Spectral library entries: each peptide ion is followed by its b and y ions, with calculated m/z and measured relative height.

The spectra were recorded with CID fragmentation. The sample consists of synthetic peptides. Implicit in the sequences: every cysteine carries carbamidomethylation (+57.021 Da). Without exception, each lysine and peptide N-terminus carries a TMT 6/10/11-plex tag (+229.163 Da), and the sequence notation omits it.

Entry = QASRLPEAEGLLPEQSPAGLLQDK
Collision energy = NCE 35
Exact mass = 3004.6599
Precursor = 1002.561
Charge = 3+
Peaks
358.229(3) (b1)
366.726(1) (y4 2+)
376.276(26) (y1)
429.266(2) (b2)
441.772(6) (b6 2+)
451.779(1) (y6 2+)
487.298(2) (y7 2+)
491.303(11) (y2)
506.293(10) (b7 2+)
516.298(1) (b3)
535.824(12) (y8 2+)
541.811(2) (b8 2+)
579.340(4) (y9 2+)
606.333(23) (b9 2+)
619.361(19) (y3)
634.843(27) (b10 2+)
643.369(3) (y10 2+)
672.399(5) (b4)
691.385(53) (b11 2+)
732.445(26) (y4)
747.927(100) (b12 2+)
756.417(71) (y12 2+)
785.483(8) (b5)
796.454(7) (b13 2+)
812.959(16) (y13 2+)
845.529(6) (y5)
860.975(25) (b14 2+)
869.501(4) (y14 2+)
902.551(21) (y6)
925.004(49) (b15 2+)
968.521(66) (b16 2+)
973.588(10) (y7)
1011.578(3) (b7)
1017.047(1) (b17 2+)
1052.565(16) (b18 2+)
1070.641(70) (y8)
1081.076(12) (b19 2+)
1082.616(6) (b8)
1111.099(2) (y19 2+)
1137.618(28) (b20 2+)
1157.673(30) (y9)
1194.160(21) (b21 2+)
1211.658(10) (b9)
1245.692(2) (y21 2+)
1258.190(14) (b22 2+)
1268.680(14) (b10)
1285.731(9) (y10)
1289.208(5) (y22 2+)
1315.703(57) (b23 2+)
1324.726(16) (y23 2+)
1381.764(16) (b11)
1414.774(5) (y11)
1494.848(83) (b12)
1511.827(78) (y12)
1624.911(5) (y13)
1720.943(4) (b14)
1795.016(5) (y15)
1849.002(5) (b15)
1936.034(4) (b16)

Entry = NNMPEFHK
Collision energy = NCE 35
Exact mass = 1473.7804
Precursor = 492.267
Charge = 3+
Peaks
188.642(1) (y1 2+)
257.171(76) (y2 2+)
330.705(95) (y3 2+)
344.213(3) (b1)
376.276(100) (y1)
395.226(1) (y4 2+)
443.753(39) (y5 2+)
458.256(31) (b2)
509.273(4) (y6 2+)
513.335(69) (y2)
550.263(26) (b7 2+)
566.295(2) (y7 2+)
589.297(65) (b3)
660.403(35) (y3)
789.446(8) (y4)
815.392(81) (b5)
886.498(8) (y5)
962.460(34) (b6)

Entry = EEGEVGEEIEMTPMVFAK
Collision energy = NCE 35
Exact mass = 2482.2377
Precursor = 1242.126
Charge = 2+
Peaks
359.213(3) (b1)
376.276(9) (y1)
447.313(13) (y2)
488.255(14) (b2)
545.277(8) (b3)
594.381(31) (y3)
674.319(47) (b4)
693.450(12) (y4)
773.388(31) (b5)
824.490(3) (y5)
830.409(14) (b6)
921.543(100) (y6)
959.452(34) (b7)
1022.591(35) (y7)
1088.495(52) (b8)
1153.631(36) (y8)
1201.579(36) (b9)
1282.674(34) (y9)
1330.621(45) (b10)
1395.758(25) (y10)
1461.662(33) (b11)
1524.800(17) (y11)
1562.709(38) (b12)
1653.843(6) (y12)
1710.864(30) (y13)
1790.803(6) (b14)
1809.933(11) (y14)
1889.871(13) (b15)
1938.975(1) (y15)
1995.997(9) (y16)

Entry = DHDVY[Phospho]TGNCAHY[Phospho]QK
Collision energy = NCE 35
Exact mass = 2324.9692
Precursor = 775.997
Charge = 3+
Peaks
241.632(3) (b2 2+)
299.145(1) (b3 2+)
345.197(56) (b1)
374.186(5) (y3 2+)
376.276(59) (y1)
442.715(62) (y4 2+)
470.194(11) (b5 2+)
478.234(20) (y5 2+)
482.256(20) (b2)
504.334(61) (y2)
520.718(16) (b6 2+)
549.229(27) (b7 2+)
558.249(30) (y6 2+)
597.283(89) (b3)
606.250(18) (b8 2+)
615.270(33) (y7 2+)
643.781(32) (y8 2+)
686.266(36) (b9 2+)
694.305(47) (y9 2+)
696.351(81) (b4)
747.364(84) (y3)
790.314(21) (b11 2+)
815.820(16) (y10 2+)
865.354(84) (y11 2+)
884.423(30) (y4)
911.828(21) (b12 2+)
922.867(25) (y12 2+)
939.381(19) (b5)
955.460(23) (y5)
975.858(19) (b13 2+)
991.397(100) (y13 2+)
1040.429(20) (b6)
1097.450(12) (b7)
1115.491(6) (y6)
1211.493(21) (b8)
1229.534(3) (y7)
1286.555(5) (y8)
1371.524(5) (b9)
1387.603(2) (y9)
1442.561(14) (b10)
1579.620(2) (b11)
1630.632(3) (y10)

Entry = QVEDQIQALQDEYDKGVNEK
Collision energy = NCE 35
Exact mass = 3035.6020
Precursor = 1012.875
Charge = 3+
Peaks
358.229(11) (b1)
376.276(11) (y1)
457.297(8) (b2)
505.318(7) (y2)
566.858(100) (y6 2+)
586.340(13) (b3)
619.361(16) (y3)
624.372(6) (y7 2+)
701.367(63) (b4)
705.903(13) (y8 2+)
718.430(7) (y4)
770.425(62) (y9 2+)
775.451(21) (y5)
827.938(19) (y10 2+)
829.425(29) (b5)
891.967(8) (y11 2+)
942.509(24) (b6)
948.509(26) (y12 2+)
984.028(20) (y13 2+)
1048.057(10) (y14 2+)
1070.568(19) (b7)
1104.599(10) (y15 2+)
1131.586(15) (b15 2+)
1132.709(21) (y6)
1141.605(15) (b8)
1160.097(50) (b16 2+)
1168.629(46) (y16 2+)
1209.631(12) (b17 2+)
1226.142(21) (y17 2+)
1247.736(6) (y7)
1254.689(16) (b9)
1266.653(9) (b18 2+)
1290.663(14) (y18 2+)
1331.174(25) (b19 2+)
1340.198(30) (y19 2+)
1382.748(8) (b10)
1410.799(3) (y8)
1497.775(25) (b11)
1539.842(6) (y9)
1626.817(3) (b12)
1654.869(7) (y10)
1782.927(2) (y11)
1789.881(1) (b13)
1904.907(18) (b14)
1967.049(1) (y13)

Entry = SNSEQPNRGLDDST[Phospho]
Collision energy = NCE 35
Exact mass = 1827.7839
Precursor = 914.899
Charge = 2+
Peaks
431.245(2) (b2)
518.277(1) (b3)
571.791(2) (b8 2+)
647.320(10) (b4)
656.844(6) (b10 2+)
687.223(2) (y6)
714.357(72) (b11 2+)
771.871(100) (b12 2+)
775.378(11) (b5)
815.387(18) (b13 2+)
872.431(1) (b6)
957.367(1) (y8)
986.474(1) (b7)
1054.420(6) (y9)
1142.575(2) (b8)

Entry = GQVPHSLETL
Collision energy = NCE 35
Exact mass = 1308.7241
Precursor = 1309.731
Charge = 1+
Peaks
415.250(24) (b2)
514.319(74) (b3)
562.308(1) (y5)
611.371(4) (b4)
699.367(7) (y6)
748.430(36) (b5)
796.420(80) (y7)
835.462(42) (b6)
895.488(10) (y8)
948.546(48) (b7)
1023.547(2) (y9)
1077.589(100) (b8)
1178.637(42) (b9)

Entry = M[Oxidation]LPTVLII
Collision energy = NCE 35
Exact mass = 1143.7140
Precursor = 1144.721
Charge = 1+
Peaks
377.206(4) (b1)
490.290(10) (b2)
655.439(3) (y6)
688.390(6) (b4)
768.523(5) (y7)
787.459(42) (b5)
900.543(78) (b6)
1013.627(100) (b7)

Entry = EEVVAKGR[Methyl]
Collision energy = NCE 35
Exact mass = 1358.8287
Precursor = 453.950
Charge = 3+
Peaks
189.135(4) (y1)
246.156(1) (y2)
302.211(1) (y3 2+)
337.729(2) (y4 2+)
359.213(2) (b1)
387.263(2) (y5 2+)
436.798(100) (y6 2+)
488.255(3) (b2)
501.319(2) (y7 2+)
557.847(7) (b6 2+)
586.358(9) (b7 2+)
587.324(5) (b3)
603.414(8) (y3)
686.392(1) (b4)

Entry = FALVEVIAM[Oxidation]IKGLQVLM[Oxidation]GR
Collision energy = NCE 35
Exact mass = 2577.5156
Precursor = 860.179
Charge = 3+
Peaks
789.471(67) (b5)
832.471(100) (y7)
845.523(33) (b11 2+)
888.539(33) (b6)
889.492(33) (y8)

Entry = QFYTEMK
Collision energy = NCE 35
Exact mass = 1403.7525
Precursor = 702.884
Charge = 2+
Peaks
358.229(58) (b1)
376.276(25) (y1)
505.297(43) (b2)
507.316(65) (y2)
636.359(27) (y3)
668.361(42) (b3)
737.406(53) (y4)
769.408(16) (b4)
898.451(54) (b5)
900.470(70) (y5)
1029.491(22) (b6)
1047.538(100) (y6)

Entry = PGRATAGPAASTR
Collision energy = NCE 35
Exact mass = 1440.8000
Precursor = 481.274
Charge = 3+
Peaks
175.119(35) (y1)
217.622(4) (y4 2+)
253.140(2) (y5 2+)
270.676(14) (b3 2+)
276.167(8) (y2)
301.666(39) (y6 2+)
306.195(10) (b4 2+)
327.223(4) (b1)
330.177(10) (y7 2+)
356.719(16) (b5 2+)
363.199(20) (y3)
365.696(8) (y8 2+)
384.244(14) (b2)
392.237(14) (b6 2+)
416.220(18) (y9 2+)
420.748(35) (b7 2+)
434.236(31) (y4)
451.738(27) (y10 2+)
469.274(71) (b8 2+)
505.273(75) (y5)
529.789(8) (y11 2+)
540.346(78) (b3)
558.299(82) (y12 2+)
583.828(100) (b11 2+)
602.326(55) (y6)
611.383(16) (b4)
634.351(75) (b12 2+)
659.347(45) (y7)
712.430(4) (b5)
730.384(16) (y8)
783.467(4) (b6)
831.432(6) (y9)
840.489(8) (b7)
902.469(8) (y10)

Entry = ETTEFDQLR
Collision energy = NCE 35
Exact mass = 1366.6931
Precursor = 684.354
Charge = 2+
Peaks
288.203(2) (y2)
359.213(12) (b1)
416.262(68) (y3)
460.260(5) (b2)
531.289(5) (y4)
561.308(7) (b3)
678.357(13) (y5)
690.351(19) (b4)
807.400(5) (y6)
837.419(14) (b5)
908.447(10) (y7)
952.446(100) (b6)
1009.495(20) (y8)
1080.505(17) (b7)
1193.589(15) (b8)